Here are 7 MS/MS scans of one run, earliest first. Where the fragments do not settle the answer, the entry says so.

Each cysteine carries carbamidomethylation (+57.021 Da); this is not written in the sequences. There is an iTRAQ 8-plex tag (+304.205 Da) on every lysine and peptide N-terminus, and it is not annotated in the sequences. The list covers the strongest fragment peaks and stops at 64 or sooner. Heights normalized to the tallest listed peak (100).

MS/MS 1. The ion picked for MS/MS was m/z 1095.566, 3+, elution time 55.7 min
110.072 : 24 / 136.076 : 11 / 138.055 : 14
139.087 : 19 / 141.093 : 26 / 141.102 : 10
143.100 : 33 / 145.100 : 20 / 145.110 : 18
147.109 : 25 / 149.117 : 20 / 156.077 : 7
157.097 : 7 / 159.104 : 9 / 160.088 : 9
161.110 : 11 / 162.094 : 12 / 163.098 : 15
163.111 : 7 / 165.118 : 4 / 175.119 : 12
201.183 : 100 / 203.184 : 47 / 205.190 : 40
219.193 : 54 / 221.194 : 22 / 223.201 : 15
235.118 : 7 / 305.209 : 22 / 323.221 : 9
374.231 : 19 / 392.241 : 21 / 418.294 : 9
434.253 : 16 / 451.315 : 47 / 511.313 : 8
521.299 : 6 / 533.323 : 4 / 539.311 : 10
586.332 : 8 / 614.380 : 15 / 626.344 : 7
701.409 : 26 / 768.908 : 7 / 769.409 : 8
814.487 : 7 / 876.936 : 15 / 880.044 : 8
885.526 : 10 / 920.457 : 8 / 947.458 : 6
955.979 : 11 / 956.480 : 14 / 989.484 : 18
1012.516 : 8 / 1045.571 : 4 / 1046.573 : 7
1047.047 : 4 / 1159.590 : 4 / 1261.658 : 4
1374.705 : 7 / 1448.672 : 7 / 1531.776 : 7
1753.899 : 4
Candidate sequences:
#1 SFSTFDKDTDSAITNCALSYK via the M+1 peak (almost certain)
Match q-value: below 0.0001
Order not shown by the fragments: T4-D6, K7-D8, T9-D10
Interpreted peaks:
110.072 : 24 ? / 136.076 : 11 Imm-Y / 138.055 : 14 ?
139.087 : 19 ? / 141.093 : 26 ? / 141.102 : 10 ?
143.100 : 33 ? / 145.100 : 20 ? / 145.110 : 18 ?
147.109 : 25 ? / 149.117 : 20 ? / 156.077 : 7 ?
157.097 : 7 ? / 159.104 : 9 ? / 160.088 : 9 ?
161.110 : 11 ? / 162.094 : 12 ? / 163.098 : 15 ?
163.111 : 7 ? / 165.118 : 4 ? / 175.119 : 12 ?
201.183 : 100 ? / 203.184 : 47 ? / 205.190 : 40 ?
219.193 : 54 ? / 221.194 : 22 ? / 223.201 : 15 ?
235.118 : 7 ? / 305.209 : 22 intact tag / 323.221 : 9 ?
374.231 : 19 ? / 392.241 : 21 b(1) / 418.294 : 9 ?
434.253 : 16 ? / 451.315 : 47 y(1) / 511.313 : 8 a(2)
521.299 : 6 b(2)-H2O / 533.323 : 4 ? / 539.311 : 10 b(2)
586.332 : 8 ? / 614.380 : 15 y(2) / 626.344 : 7 b(3)
701.409 : 26 y(3) / 768.908 : 7 b(8)++ / 769.409 : 8 b(8)++ isotope
814.487 : 7 y(4) / 876.936 : 15 b(10)++ / 880.044 : 8 ?
885.526 : 10 y(5) / 920.457 : 8 b(11)++ / 947.458 : 6 b(12)-NH3++
955.979 : 11 b(12)++ / 956.480 : 14 b(12)++ isotope / 989.484 : 18 b(6)
1012.516 : 8 b(13)++ / 1045.571 : 4 y(6) / 1046.573 : 7 y(6) isotope
1047.047 : 4 ? / 1159.590 : 4 y(7) / 1261.658 : 4 ?
1374.705 : 7 ? / 1448.672 : 7 ? / 1531.776 : 7 y(11)
1753.899 : 4 ?

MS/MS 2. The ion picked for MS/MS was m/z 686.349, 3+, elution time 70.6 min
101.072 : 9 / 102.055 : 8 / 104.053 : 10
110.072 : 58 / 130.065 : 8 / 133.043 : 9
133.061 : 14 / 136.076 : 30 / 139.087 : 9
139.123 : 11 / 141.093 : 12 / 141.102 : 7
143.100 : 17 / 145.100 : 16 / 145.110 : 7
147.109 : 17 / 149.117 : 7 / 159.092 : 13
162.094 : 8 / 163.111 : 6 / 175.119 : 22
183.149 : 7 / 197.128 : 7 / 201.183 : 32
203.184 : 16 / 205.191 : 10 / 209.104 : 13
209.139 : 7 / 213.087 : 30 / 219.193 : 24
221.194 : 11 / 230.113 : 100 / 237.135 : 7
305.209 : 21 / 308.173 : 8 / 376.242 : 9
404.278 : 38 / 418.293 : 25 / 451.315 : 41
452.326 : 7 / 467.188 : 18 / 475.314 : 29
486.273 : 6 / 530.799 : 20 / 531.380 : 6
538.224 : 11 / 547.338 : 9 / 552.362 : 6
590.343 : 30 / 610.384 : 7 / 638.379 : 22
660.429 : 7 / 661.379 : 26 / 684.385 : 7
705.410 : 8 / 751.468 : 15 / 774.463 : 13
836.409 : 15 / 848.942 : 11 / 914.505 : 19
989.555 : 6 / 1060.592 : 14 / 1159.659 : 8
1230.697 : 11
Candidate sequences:
#1 VADALTNAVAHVDDMPN (almost certain)
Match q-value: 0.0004
Order not shown by the fragments: T6-N7, V12-D14
Interpreted peaks:
101.072 : 9 ? / 102.055 : 8 ? / 104.053 : 10 Imm-M
110.072 : 58 Imm-H / 130.065 : 8 ? / 133.043 : 9 ?
133.061 : 14 y(1) / 136.076 : 30 ? / 139.087 : 9 ?
139.123 : 11 ? / 141.093 : 12 ? / 141.102 : 7 ?
143.100 : 17 ? / 145.100 : 16 ? / 145.110 : 7 ?
147.109 : 17 ? / 149.117 : 7 ? / 159.092 : 13 ?
162.094 : 8 ? / 163.111 : 6 ? / 175.119 : 22 ?
183.149 : 7 ? / 197.128 : 7 ? / 201.183 : 32 ?
203.184 : 16 ? / 205.191 : 10 ? / 209.104 : 13 ?
209.139 : 7 ? / 213.087 : 30 y(2)-NH3 / 219.193 : 24 ?
221.194 : 11 ? / 230.113 : 100 y(2) / 237.135 : 7 ?
305.209 : 21 ? / 308.173 : 8 int(VAH) / 376.242 : 9 ?
404.278 : 38 b(1) / 418.293 : 25 ? / 451.315 : 41 ?
452.326 : 7 ? / 467.188 : 18 int(HVDD) / 475.314 : 29 b(2)
486.273 : 6 ? / 530.799 : 20 ? / 531.380 : 6 ?
538.224 : 11 ? / 547.338 : 9 ? / 552.362 : 6 ?
590.343 : 30 b(3) / 610.384 : 7 ? / 638.379 : 22 ?
660.429 : 7 ? / 661.379 : 26 b(4) / 684.385 : 7 b(11)++
705.410 : 8 ? / 751.468 : 15 ? / 774.463 : 13 b(5)
836.409 : 15 ? / 848.942 : 11 b(14)++ / 914.505 : 19 ?
989.555 : 6 b(7) / 1060.592 : 14 b(8) / 1159.659 : 8 b(9)
1230.697 : 11 b(10)

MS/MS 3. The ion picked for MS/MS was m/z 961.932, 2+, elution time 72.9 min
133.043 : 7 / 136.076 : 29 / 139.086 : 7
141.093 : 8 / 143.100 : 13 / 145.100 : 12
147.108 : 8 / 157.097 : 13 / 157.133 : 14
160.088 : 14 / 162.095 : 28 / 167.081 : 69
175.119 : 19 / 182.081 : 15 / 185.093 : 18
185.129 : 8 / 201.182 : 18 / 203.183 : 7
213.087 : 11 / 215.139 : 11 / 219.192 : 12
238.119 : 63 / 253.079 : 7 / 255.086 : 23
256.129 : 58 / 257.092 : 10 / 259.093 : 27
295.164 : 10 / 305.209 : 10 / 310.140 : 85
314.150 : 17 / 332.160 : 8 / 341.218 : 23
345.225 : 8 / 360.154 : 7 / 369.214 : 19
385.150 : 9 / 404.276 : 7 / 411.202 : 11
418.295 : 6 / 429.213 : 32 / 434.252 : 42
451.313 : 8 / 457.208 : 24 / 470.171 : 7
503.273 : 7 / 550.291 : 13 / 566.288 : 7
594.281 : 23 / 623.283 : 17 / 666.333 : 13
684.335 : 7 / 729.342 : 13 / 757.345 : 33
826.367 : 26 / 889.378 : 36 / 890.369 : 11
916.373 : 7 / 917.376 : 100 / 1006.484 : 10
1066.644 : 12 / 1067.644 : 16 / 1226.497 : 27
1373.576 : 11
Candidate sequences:
#1 ECYCPPDFPSALY (almost certain)
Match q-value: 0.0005
Order not shown by the fragments: P5-D7, P9-A11
Interpreted peaks:
133.043 : 7 Imm-C(cam) / 136.076 : 29 Imm-Y / 139.086 : 7 ?
141.093 : 8 ? / 143.100 : 13 ? / 145.100 : 12 ?
147.108 : 8 ? / 157.097 : 13 ? / 157.133 : 14 ?
160.088 : 14 ? / 162.095 : 28 ? / 167.081 : 69 ?
175.119 : 19 ? / 182.081 : 15 y(1) / 185.093 : 18 ?
185.129 : 8 ? / 201.182 : 18 ? / 203.183 : 7 ?
213.087 : 11 ? / 215.139 : 11 ? / 219.192 : 12 ?
238.119 : 63 int(PSA-H2O) / 253.079 : 7 ? / 255.086 : 23 ?
256.129 : 58 int(PSA) / 257.092 : 10 ? / 259.093 : 27 ?
295.164 : 10 y(2) / 305.209 : 10 ? / 310.140 : 85 int(PPD)
314.150 : 17 int(FPS-H2O) / 332.160 : 8 int(FPS) / 341.218 : 23 ?
345.225 : 8 ? / 360.154 : 7 int(PDF) / 369.214 : 19 int(PSAL)
385.150 : 9 ? / 404.276 : 7 ? / 411.202 : 11 ?
418.295 : 6 ? / 429.213 : 32 ? / 434.252 : 42 b(1)
451.313 : 8 ? / 457.208 : 24 int(PPDF) / 470.171 : 7 int(CPPD)
503.273 : 7 ? / 550.291 : 13 y(5) / 566.288 : 7 a(2)
594.281 : 23 b(2) / 623.283 : 17 ? / 666.333 : 13 ?
684.335 : 7 ? / 729.342 : 13 a(3) / 757.345 : 33 b(3)
826.367 : 26 ? / 889.378 : 36 a(4) / 890.369 : 11 ?
916.373 : 7 ? / 917.376 : 100 b(4) / 1006.484 : 10 y(9)
1066.644 : 12 ? / 1067.644 : 16 ? / 1226.497 : 27 b(7)
1373.576 : 11 b(8)

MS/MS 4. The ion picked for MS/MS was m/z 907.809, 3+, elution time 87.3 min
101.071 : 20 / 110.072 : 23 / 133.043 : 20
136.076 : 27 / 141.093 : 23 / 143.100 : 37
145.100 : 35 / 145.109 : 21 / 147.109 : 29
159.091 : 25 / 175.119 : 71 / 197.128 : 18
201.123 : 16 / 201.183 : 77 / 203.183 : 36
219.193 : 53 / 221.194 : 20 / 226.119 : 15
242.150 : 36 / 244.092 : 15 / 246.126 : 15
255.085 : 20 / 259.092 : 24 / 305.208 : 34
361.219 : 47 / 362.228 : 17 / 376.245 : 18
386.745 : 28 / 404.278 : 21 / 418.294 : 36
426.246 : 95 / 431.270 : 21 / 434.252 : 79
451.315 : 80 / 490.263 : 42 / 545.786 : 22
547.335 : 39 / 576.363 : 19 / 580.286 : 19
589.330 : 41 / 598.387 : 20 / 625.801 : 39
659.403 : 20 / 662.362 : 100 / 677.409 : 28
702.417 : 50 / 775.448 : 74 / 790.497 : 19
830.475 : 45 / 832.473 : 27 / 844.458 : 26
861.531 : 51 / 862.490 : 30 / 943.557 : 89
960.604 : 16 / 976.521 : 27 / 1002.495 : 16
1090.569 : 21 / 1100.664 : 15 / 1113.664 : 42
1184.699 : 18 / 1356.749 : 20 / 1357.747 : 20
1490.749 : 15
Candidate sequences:
#1 ELDLSNNCLGDAGILQLVESVR via the M+2 peak (almost certain)
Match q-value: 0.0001
Order not shown by the fragments: C8-L9, G10-D11, G13-I14, S20-V21
Interpreted peaks:
101.071 : 20 Imm-Q / 110.072 : 23 ? / 133.043 : 20 Imm-C(cam)
136.076 : 27 ? / 141.093 : 23 ? / 143.100 : 37 ?
145.100 : 35 ? / 145.109 : 21 ? / 147.109 : 29 ?
159.091 : 25 ? / 175.119 : 71 y(1) / 197.128 : 18 ?
201.123 : 16 ? / 201.183 : 77 ? / 203.183 : 36 ?
219.193 : 53 ? / 221.194 : 20 ? / 226.119 : 15 ?
242.150 : 36 int(AGI) / 244.092 : 15 int(GDA) / 246.126 : 15 ?
255.085 : 20 ? / 259.092 : 24 ? / 305.208 : 34 ?
361.219 : 47 y(3) / 362.228 : 17 ? / 376.245 : 18 ?
386.745 : 28 ? / 404.278 : 21 ? / 418.294 : 36 ?
426.246 : 95 ? / 431.270 : 21 ? / 434.252 : 79 b(1)
451.315 : 80 ? / 490.263 : 42 y(4) / 545.786 : 22 ?
547.335 : 39 b(2) / 576.363 : 19 ? / 580.286 : 19 ?
589.330 : 41 y(5) / 598.387 : 20 ? / 625.801 : 39 ?
659.403 : 20 ? / 662.362 : 100 b(3) / 677.409 : 28 ?
702.417 : 50 y(6) / 775.448 : 74 b(4) / 790.497 : 19 ?
830.475 : 45 y(7) / 832.473 : 27 ? / 844.458 : 26 ?
861.531 : 51 ? / 862.490 : 30 b(5) / 943.557 : 89 y(8)
960.604 : 16 ? / 976.521 : 27 b(6) / 1002.495 : 16 ?
1090.569 : 21 b(7) / 1100.664 : 15 ? / 1113.664 : 42 y(10)
1184.699 : 18 y(11) / 1356.749 : 20 y(13) / 1357.747 : 20 y(13) isotope
1490.749 : 15 ?

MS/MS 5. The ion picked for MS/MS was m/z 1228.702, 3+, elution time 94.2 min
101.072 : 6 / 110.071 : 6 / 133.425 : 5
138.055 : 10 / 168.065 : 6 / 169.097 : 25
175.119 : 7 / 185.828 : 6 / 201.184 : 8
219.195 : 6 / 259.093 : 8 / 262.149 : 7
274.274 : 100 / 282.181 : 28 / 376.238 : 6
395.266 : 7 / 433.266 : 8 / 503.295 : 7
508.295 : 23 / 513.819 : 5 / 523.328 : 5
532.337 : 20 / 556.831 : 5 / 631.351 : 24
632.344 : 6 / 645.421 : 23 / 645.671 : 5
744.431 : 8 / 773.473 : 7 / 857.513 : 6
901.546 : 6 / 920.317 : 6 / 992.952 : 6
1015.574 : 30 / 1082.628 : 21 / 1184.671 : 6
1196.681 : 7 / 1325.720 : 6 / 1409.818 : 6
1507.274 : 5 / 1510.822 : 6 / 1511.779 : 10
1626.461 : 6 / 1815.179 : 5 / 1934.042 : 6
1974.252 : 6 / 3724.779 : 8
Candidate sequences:
#1 QVIQQNPALLPALLQQLGQENPQLLQQISR via the M+1 peak (more likely than not)
#2 QVIQQNPALLPALLQQLGQ(+0.98)ENPQLLQQISR (less likely)
A deamidated peptide is hard to tell from a heavier isotope of the unmodified one.
Interpreted peaks, taking the likeliest candidate:
101.072 : 6 Imm-Q / 110.071 : 6 ? / 133.425 : 5 ?
138.055 : 10 ? / 168.065 : 6 ? / 169.097 : 25 ?
175.119 : 7 y(1) / 185.828 : 6 ? / 201.184 : 8 ?
219.195 : 6 ? / 259.093 : 8 ? / 262.149 : 7 y(2)
274.274 : 100 ? / 282.181 : 28 int(PAL) / 376.238 : 6 ?
395.266 : 7 int(PALL) / 433.266 : 8 b(1) / 503.295 : 7 y(4)
508.295 : 23 ? / 513.819 : 5 ? / 523.328 : 5 ?
532.337 : 20 b(2) / 556.831 : 5 ? / 631.351 : 24 y(5)
632.344 : 6 ? / 645.421 : 23 b(3) / 645.671 : 5 ?
744.431 : 8 y(6) / 773.473 : 7 b(4) / 857.513 : 6 y(7)
901.546 : 6 b(5) / 920.317 : 6 ? / 992.952 : 6 ?
1015.574 : 30 b(6) / 1082.628 : 21 y(9) / 1184.671 : 6 ?
1196.681 : 7 y(10) / 1325.720 : 6 y(11) / 1409.818 : 6 b(10)
1507.274 : 5 ? / 1510.822 : 6 y(13) / 1511.779 : 10 ?
1626.461 : 6 ? / 1815.179 : 5 ? / 1934.042 : 6 ?
1974.252 : 6 ? / 3724.779 : 8 ?

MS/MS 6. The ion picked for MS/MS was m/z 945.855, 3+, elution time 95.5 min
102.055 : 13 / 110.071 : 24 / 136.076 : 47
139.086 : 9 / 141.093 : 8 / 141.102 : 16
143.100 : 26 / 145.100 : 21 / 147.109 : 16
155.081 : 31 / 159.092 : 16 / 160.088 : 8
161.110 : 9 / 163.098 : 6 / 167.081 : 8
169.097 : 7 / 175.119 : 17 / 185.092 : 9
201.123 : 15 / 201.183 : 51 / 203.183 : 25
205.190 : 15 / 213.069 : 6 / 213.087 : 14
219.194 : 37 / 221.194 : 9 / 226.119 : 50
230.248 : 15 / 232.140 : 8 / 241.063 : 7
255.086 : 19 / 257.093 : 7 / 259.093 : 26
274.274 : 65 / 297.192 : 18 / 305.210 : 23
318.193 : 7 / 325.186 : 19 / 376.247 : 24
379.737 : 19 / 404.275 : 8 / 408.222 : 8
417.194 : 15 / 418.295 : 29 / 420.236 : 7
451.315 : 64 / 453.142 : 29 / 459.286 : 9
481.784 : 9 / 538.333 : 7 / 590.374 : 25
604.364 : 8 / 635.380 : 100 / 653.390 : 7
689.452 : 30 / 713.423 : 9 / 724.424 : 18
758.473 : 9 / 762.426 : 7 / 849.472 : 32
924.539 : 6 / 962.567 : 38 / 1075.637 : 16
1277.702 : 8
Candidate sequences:
#1 ATLVCLISDFYPGAVTVAW(+15.99)K (highly likely)
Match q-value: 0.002
Order not shown by the fragments: T2-L3, S8-D9, F10-V15, T16-V17
Interpreted peaks:
102.055 : 13 ? / 110.071 : 24 ? / 136.076 : 47 Imm-Y
139.086 : 9 ? / 141.093 : 8 ? / 141.102 : 16 ?
143.100 : 26 ? / 145.100 : 21 ? / 147.109 : 16 ?
155.081 : 31 ? / 159.092 : 16 Imm-W / 160.088 : 8 ?
161.110 : 9 ? / 163.098 : 6 ? / 167.081 : 8 ?
169.097 : 7 ? / 175.119 : 17 ? / 185.092 : 9 ?
201.123 : 15 ? / 201.183 : 51 ? / 203.183 : 25 ?
205.190 : 15 ? / 213.069 : 6 ? / 213.087 : 14 ?
219.194 : 37 ? / 221.194 : 9 ? / 226.119 : 50 int(PGA)
230.248 : 15 ? / 232.140 : 8 ? / 241.063 : 7 ?
255.086 : 19 ? / 257.093 : 7 ? / 259.093 : 26 ?
274.274 : 65 ? / 297.192 : 18 ? / 305.210 : 23 intact tag
318.193 : 7 ? / 325.186 : 19 int(PGAV) / 376.247 : 24 b(1)
379.737 : 19 ? / 404.275 : 8 ? / 408.222 : 8 ?
417.194 : 15 ? / 418.295 : 29 ? / 420.236 : 7 ?
451.315 : 64 y(1) / 453.142 : 29 ? / 459.286 : 9 b(2)-H2O
481.784 : 9 ? / 538.333 : 7 ? / 590.374 : 25 b(3)
604.364 : 8 ? / 635.380 : 100 y(2)-H2O / 653.390 : 7 y(2)
689.452 : 30 b(4) / 713.423 : 9 ? / 724.424 : 18 y(3)
758.473 : 9 ? / 762.426 : 7 ? / 849.472 : 32 b(5)
924.539 : 6 y(5) / 962.567 : 38 b(6) / 1075.637 : 16 b(7)
1277.702 : 8 b(9)

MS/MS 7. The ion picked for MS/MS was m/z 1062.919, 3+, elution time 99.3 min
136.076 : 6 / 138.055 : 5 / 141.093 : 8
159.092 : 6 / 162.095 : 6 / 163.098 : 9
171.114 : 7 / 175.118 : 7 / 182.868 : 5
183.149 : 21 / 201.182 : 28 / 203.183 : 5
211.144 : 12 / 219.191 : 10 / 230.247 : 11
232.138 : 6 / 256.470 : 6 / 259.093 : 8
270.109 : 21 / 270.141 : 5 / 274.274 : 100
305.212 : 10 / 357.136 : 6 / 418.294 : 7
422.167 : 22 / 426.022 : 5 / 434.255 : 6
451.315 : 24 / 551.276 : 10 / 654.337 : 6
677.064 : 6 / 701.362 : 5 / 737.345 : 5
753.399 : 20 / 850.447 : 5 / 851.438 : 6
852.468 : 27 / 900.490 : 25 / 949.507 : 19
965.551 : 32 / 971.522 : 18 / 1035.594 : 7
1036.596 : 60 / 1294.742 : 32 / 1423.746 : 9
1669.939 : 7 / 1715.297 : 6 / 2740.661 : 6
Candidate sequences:
#1 EYGVVLAPDGSTVAVEPLLAGLEAGLQGR via the M+1 peak (highly likely)
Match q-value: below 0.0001
Order not shown by the fragments: Y2-G3, P8-E16, P17-L19, G21-Q27
Interpreted peaks:
136.076 : 6 Imm-Y / 138.055 : 5 ? / 141.093 : 8 ?
159.092 : 6 ? / 162.095 : 6 ? / 163.098 : 9 ?
171.114 : 7 ? / 175.118 : 7 y(1) / 182.868 : 5 ?
183.149 : 21 ? / 201.182 : 28 ? / 203.183 : 5 ?
211.144 : 12 ? / 219.191 : 10 ? / 230.247 : 11 ?
232.138 : 6 y(2) / 256.470 : 6 ? / 259.093 : 8 ?
270.109 : 21 int(PDG) / 270.141 : 5 ? / 274.274 : 100 ?
305.212 : 10 intact tag / 357.136 : 6 ? / 418.294 : 7 ?
422.167 : 22 ? / 426.022 : 5 ? / 434.255 : 6 b(1)
451.315 : 24 ? / 551.276 : 10 ? / 654.337 : 6 b(3)
677.064 : 6 ? / 701.362 : 5 ? / 737.345 : 5 ?
753.399 : 20 b(4) / 850.447 : 5 ? / 851.438 : 6 ?
852.468 : 27 b(5) / 900.490 : 25 y(9) / 949.507 : 19 ?
965.551 : 32 b(6) / 971.522 : 18 y(10) / 1035.594 : 7 ?
1036.596 : 60 b(7) / 1294.742 : 32 y(13) / 1423.746 : 9 ?
1669.939 : 7 ? / 1715.297 : 6 ? / 2740.661 : 6 ?

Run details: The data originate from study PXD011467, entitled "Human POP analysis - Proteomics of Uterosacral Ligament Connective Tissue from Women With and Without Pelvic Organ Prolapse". The sample under study is from Homo sapiens. Conditions of this sample: material: uterosacral ligament connective tissue. Cleaved with trypsin. Spectra were acquired on Q Exactive.